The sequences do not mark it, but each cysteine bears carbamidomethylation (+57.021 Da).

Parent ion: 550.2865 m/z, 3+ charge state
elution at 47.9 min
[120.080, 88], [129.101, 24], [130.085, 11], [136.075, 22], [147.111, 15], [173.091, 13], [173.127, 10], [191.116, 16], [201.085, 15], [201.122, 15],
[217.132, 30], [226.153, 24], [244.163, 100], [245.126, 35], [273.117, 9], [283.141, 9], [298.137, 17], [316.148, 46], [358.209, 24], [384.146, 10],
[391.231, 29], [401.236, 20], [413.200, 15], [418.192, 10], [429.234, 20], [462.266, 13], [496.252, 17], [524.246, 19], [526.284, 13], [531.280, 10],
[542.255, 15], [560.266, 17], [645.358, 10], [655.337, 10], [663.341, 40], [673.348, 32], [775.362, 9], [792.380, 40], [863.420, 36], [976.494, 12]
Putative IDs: {"ISDLPFLAENSAFPK": "99%"}
Precursor mass error: -8.0 ppm; Intensity explained: 85%; Bond coverage: 12 of 14; From protein: Ligand-dependent corepressor (LCOR, Q96JN0); Species: Homo sapiens; Neutral mass: 1647.838 Da; Residues whose order the peaks leave open: I1-S2, N10-S11
Interpreted peaks:
y1: 147.11
y2: 244.16
y3: 391.23
y4: 462.27
y6: 663.34
y7: 792.38
y8: 863.42
y9: 976.49
b2: 201.12
b3: 316.15
b4: 429.23
b5: 526.28
b6: 673.35
y1-H2O: 129.10
y1-NH3: 130.09
y2-H2O: 226.15
y5-H2O: 531.28
y7-NH3: 775.36
b3-H2O: 298.14
b6-H2O: 655.34
a2: 173.13
a4: 401.24
a6: 645.36
int AE-CO: 173.09
int AE: 201.09
int PF-CO: 217.13
int PF: 245.13
int NSA: 273.12
int LPF: 358.21
int SDLP: 413.20
Imm-F: 120.08

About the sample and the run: The analysed material came from Homo sapiens. Fragmentation technique: HCD.